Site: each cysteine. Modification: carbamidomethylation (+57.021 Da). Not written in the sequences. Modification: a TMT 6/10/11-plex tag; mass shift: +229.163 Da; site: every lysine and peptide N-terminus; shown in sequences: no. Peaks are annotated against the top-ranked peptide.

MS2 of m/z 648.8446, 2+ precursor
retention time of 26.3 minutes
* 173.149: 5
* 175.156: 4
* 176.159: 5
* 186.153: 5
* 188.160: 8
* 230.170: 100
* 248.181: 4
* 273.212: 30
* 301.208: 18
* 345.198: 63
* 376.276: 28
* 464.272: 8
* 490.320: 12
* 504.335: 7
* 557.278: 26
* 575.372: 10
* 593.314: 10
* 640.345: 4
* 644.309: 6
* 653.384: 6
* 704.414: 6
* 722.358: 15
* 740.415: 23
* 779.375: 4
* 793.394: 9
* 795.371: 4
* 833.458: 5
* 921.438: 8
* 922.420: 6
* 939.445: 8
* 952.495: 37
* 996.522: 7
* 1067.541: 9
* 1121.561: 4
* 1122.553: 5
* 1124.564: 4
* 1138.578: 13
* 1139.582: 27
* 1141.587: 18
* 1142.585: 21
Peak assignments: 230.170 -> tag ion; 345.198 -> b1; 376.276 -> y1; 490.320 -> y2; 557.278 -> b3; 644.309 -> b4; 653.384 -> y3; 740.415 -> y4; 952.495 -> y6
Likeliest peptide: DPDSYNK
Assignment confidence: 0.99
Calculated mass: 1295.6763 Da; Mass error: -1.3 ppm; Explained intensity: 51%; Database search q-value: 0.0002; Measured neutral mass: 1295.675 Da; Residues whose order the peaks leave open: P2-D3

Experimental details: The study's record names Homo sapiens and Mus musculus. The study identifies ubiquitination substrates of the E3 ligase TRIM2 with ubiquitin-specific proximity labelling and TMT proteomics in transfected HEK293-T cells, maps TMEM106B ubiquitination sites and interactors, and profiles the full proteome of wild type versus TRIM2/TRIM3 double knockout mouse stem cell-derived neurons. The sample: method: TMT isobaric labelling, high pH reversed-phase fractionation, nanoLC-MS/MS DDA; fraction: fraction 7. The peptides come from proteins digested with trypsin. The fragmentation method was HCD.